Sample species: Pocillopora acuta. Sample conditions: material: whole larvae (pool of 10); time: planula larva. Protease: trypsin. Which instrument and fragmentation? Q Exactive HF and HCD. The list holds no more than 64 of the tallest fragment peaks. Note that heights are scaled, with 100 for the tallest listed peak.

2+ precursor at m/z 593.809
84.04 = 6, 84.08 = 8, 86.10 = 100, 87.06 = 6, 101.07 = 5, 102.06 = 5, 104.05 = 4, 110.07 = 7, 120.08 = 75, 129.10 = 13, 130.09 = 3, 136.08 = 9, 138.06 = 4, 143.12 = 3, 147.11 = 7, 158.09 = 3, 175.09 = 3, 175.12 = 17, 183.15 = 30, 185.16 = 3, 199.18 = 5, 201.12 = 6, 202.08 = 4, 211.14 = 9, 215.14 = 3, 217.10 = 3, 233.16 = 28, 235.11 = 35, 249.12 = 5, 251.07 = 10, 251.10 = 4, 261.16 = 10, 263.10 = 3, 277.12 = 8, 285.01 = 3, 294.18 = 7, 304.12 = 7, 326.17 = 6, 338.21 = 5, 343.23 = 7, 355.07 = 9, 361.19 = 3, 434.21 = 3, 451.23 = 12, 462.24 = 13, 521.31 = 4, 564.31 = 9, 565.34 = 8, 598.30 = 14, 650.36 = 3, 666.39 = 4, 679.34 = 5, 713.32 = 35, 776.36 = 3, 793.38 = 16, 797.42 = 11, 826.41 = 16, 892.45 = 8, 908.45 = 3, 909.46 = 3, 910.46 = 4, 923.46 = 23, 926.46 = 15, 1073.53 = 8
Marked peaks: immonium L/I 86.10, immonium F 120.08, a_2 233.16, y_7 926.46, y_1-H2O 129.10, y_6 797.42, b_2 261.16, y_8 1073.53, immonium K-NH3 84.08, y_2 294.18, y_1 147.11, immonium E-H2O 84.04, immonium N 87.06, immonium E 102.06, y_4 521.31, y_5 650.36, y_1-NH3 130.09, y_7-H2O 908.45
Proposed sequence: IFEFENLFK
Probability correct: 0.99
PTMs: none | Chemical formula: C59H83N11O15 | Theoretical neutral mass: 1185.6070 Da | Matched intensity: 44% | Backbone bonds with an ion: 7 of 8 | Measured neutral mass: 1185.603 Da | Stretches of unproven order: N6-L7
Likely interfering peptide: DFPIDFFER/2 at m/z 593.28, with y_1 175.12, b_2 263.10, y_3 451.23, y_4 598.30, y_5 713.32, y_6 826.41, y_7 923.46